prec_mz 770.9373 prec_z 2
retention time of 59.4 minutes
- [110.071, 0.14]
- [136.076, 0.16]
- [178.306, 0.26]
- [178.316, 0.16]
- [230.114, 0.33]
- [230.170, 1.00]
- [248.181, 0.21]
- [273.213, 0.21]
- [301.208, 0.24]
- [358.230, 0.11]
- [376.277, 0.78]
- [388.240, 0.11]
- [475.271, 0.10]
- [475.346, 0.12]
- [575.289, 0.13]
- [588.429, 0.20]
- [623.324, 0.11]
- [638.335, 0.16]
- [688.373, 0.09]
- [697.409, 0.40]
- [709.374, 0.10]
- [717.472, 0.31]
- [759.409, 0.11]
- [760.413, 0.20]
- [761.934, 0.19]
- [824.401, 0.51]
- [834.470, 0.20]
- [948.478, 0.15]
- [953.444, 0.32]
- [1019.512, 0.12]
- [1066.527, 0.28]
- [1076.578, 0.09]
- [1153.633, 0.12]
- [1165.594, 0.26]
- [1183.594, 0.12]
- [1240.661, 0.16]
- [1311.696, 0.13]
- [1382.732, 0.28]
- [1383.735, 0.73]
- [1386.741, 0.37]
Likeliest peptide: [TMT6plex]-ASSYADELVK[TMT6plex]
ID confidence: 99%
PTMs: a TMT 6/10/11-plex tag on the N-terminus and a TMT 6/10/11-plex tag on K10 | Formula: C63[13C]8H115N13[15N]2O22 | Monoisotopic mass: 1539.8550 Da | Error: +3.3 ppm | Share of listed intensity explained: 55% | Measured neutral mass: 1539.860 Da | Stretches of unproven order: none
Fragment matches:
- 136.076: imm Y
- 230.170: intact tag
- 273.213: a1
- 301.208: b1
- 376.277: y1
- 388.240: b2
- 475.271: b3
- 475.346: y2
- 588.429: y3
- 638.335: b4
- 709.374: b5
- 717.472: y4
- 761.934: parent-H2O^2+
- 824.401: b6
- 953.444: b7
- 1066.527: b8
- 1153.633: y8
- 1165.594: b9
- 1240.661: y9

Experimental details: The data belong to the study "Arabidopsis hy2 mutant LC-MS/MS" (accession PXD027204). Species sampled: Arabidopsis thaliana. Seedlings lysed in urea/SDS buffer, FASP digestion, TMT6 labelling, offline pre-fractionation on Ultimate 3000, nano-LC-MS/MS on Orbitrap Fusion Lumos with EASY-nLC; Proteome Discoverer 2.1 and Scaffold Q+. Sample details: strain: Col-4; material: seedlings; genotype: wild type; medium: half-strength Murashige and Skoog, 1% sucrose, agar; fraction: 5. The digest was prepared with trypsin. Mass spectrometer: Orbitrap Fusion Lumos. Fragmentation method: HCD.